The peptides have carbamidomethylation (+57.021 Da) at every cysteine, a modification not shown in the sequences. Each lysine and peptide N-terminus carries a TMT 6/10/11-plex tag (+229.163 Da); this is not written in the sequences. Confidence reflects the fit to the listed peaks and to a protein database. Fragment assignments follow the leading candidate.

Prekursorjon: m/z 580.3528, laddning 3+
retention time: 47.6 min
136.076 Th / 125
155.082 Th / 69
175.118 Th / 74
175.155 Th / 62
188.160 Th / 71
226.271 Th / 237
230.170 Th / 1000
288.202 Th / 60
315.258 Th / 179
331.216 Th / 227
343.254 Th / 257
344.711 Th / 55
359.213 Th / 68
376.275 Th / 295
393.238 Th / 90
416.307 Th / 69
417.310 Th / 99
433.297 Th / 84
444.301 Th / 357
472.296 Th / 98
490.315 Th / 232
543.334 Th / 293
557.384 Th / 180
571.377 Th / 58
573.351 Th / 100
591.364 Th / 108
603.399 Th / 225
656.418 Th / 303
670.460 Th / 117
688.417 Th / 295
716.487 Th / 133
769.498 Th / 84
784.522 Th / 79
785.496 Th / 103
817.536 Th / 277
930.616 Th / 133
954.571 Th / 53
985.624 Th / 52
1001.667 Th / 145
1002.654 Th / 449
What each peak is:
y1 +K: 376.28
y2 +G: 433.30
y4 +GT: 591.36
y5 +P: 688.42
y5++: 344.71
y6++ +P: 393.24
b1 +E: 359.21
b2 +L: 472.30
b3 +A: 543.33
b4 +I: 656.42
b5 +I: 769.50
b7 +QG: 954.57
y4-H2O: 573.35
a1: 331.22
a2: 444.30
whole tag: 230.17
Best hit: ELAIIQGPPGTGK (almost certain, 99%)
Mods: only the fixed ones | Formula: C73[13C]8H137N17[15N]2O22 | Share of listed intensity explained: 50% | Cleavages seen: 10 of 12 | Protein match: NFX1-type zinc finger-containing protein 1 (ZNFX1, Q9P2E3) | Residues the ladder does not order: Q6-G7, G10-T11

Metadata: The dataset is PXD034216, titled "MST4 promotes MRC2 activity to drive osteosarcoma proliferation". Source organism: Homo sapiens. Recorded for this sample: strain: SaOS-2; material: osteosarcoma cells; tmt mix: MST4 overexpression and empty vector control, three replicates each. The proteins had been digested by trypsin. Measured on Orbitrap Fusion (HCD).